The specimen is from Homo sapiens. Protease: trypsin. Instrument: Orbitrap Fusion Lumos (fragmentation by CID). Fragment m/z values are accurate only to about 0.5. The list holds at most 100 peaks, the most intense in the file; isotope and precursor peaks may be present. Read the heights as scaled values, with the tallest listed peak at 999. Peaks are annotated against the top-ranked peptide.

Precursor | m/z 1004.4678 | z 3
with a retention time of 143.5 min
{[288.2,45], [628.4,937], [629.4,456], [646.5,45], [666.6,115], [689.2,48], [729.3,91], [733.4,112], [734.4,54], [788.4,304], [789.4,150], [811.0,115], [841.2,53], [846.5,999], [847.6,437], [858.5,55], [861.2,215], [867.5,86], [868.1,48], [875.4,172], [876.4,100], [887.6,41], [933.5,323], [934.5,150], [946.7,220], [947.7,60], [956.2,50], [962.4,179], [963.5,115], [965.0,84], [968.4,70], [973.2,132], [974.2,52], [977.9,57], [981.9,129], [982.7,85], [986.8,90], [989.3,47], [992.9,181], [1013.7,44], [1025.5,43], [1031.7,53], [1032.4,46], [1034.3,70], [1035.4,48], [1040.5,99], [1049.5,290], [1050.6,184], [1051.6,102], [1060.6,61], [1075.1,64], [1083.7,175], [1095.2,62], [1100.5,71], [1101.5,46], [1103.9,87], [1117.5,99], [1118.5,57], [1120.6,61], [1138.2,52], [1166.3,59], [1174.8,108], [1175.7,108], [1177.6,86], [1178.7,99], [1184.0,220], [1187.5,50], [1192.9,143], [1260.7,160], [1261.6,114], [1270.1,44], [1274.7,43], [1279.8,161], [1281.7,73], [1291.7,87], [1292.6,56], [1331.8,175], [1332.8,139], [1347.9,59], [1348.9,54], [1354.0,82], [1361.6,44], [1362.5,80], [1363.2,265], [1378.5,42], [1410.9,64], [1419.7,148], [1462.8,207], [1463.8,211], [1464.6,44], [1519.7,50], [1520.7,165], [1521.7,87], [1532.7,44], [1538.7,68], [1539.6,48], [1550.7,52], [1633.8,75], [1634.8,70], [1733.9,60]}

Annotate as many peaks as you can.
y2 = 288.2, y5 = 628.4, y6 = 788.4, y7 = 875.4, y8 = 962.4, y9 = 1049.5, y10 = 1120.6, y11 = 1177.6, y12 = 1291.7, y13 = 1378.5, y21++ = 1083.7, b5 = 733.4, b6 = 846.5, b7 = 933.5, b10 = 1260.7, b11 = 1331.8, b11++ = 666.6, b12 = 1462.8, b13 = 1519.7, b14 = 1633.8, b15++ = 861.2, b17++ = 946.7, b18++ = 981.9, b19++ = 1025.5, b22++ = 1192.9, b25++ = 1362.5, y7-NH3 = 858.5, y9-NH3 = 1032.4, y13-NH3 = 1361.6, y15-NH3 = 1532.7, y17-H2O++ = 867.5, b18-H2O++ = 973.2, y5 M+1 = 629.4, b5 M+1 = 734.4, y6 M+1 = 789.4, b6 M+1 = 847.6, b7 M+1 = 934.5, y8 M+1 = 963.5, y9 M+1 = 1050.6, b10 M+1 = 1261.6, y12 M+1 = 1292.6, b11 M+1 = 1332.8, b12 M+1 = 1463.8, b14 M+1 = 1634.8

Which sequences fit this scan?
(tmt)-GM(ox)EGLISPTEAMGNSNGASSSC(cam)PGWLR
P(correct): 99%
Other contenders: none in contention

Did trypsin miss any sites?
No missed cleavages.

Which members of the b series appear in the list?
b5, b6, b7, b10, b11, b12, b13, b14, b15, b17, b18, b19, b22 and b25.

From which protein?
Serine/threonine-protein kinase Nek9 (NEK9, Q8TD19), residues 787 to 813.